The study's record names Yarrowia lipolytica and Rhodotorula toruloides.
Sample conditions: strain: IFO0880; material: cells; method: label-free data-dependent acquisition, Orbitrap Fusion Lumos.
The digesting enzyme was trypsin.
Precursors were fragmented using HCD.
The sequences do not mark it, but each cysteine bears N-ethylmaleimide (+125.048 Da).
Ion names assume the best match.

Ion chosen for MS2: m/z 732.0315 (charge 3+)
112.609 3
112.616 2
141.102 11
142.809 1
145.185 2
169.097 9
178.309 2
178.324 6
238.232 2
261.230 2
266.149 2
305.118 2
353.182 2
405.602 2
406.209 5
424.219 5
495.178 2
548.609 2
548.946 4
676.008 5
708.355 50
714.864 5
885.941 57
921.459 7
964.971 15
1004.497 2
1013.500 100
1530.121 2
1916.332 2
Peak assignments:
- y15++, 714.864
- y19++, 885.941
- y20++ +A, 921.459
- y21++ +S, 964.971
- y22++ +P, 1013.500
- y23+++ +P, 708.355
- b2 +AP, 169.097
- b3 +P, 266.149
- b4 +S, 353.182
- b5 +A, 424.219
- y22-H2O++, 1004.497
- b5-H2O, 406.209
- a2, 141.102
Rank 1: APPSAPSSAPSSRPAGPSSSSGVR (toss-up, 60%); or anything else (toss-up, 40%)